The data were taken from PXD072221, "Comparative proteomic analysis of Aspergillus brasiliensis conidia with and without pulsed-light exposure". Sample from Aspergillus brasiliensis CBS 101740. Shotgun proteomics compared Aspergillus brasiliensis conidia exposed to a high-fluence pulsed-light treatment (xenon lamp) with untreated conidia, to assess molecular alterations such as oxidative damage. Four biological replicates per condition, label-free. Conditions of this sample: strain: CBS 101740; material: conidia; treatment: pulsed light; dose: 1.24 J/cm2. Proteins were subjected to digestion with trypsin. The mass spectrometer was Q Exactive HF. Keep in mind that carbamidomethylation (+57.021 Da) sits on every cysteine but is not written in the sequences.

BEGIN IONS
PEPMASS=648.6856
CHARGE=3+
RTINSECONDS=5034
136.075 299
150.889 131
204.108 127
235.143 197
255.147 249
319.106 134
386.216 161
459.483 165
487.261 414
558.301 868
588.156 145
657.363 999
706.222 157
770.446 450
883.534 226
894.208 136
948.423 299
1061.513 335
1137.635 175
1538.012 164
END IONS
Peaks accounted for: [(136.075, "Y immonium"), (235.143, "a2"), (255.147, "y2-NH3"), (386.216, "y3"), (487.261, "y4"), (558.301, "y5"), (657.363, "y6"), (770.446, "y7"), (883.534, "y8"), (948.423, "b9"), (1061.513, "b10")]
ID: VYGIEEADAILLVATNPR (90%)
Elemental formula: C87H142N22O28 | Monoisotopic mass: 1943.0364 Da | Mass error: -0.7 ppm | Protein: NADH-ubiquinone oxidoreductase 78 kDa subunit, mitochondrial (ASPBRDRAFT_131030, A0A1L9UC52) | Position in protein: 398-415 | Organism: Aspergillus brasiliensis | Precursor neutral mass: 1943.035 Da